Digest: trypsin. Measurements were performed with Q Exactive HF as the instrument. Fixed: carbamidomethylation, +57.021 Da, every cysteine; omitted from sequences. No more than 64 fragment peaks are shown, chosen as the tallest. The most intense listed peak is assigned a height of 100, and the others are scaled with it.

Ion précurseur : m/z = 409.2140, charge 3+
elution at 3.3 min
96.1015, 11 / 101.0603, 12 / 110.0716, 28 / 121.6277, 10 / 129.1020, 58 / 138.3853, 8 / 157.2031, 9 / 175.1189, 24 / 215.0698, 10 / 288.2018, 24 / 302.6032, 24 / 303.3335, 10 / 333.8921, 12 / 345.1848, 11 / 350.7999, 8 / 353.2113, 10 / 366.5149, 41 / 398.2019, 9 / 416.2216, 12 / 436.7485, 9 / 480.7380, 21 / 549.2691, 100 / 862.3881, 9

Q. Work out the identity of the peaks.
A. {"175.1189": "y1 +R", "288.2018": "y2 +L", "416.2216": "y6++", "480.7380": "y7++ +E", "549.2691": "y8++ +H", "366.5149": "y8+++", "110.0716": "imm H"}

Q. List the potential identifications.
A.
1) KHEREEELR (confidence 0.99)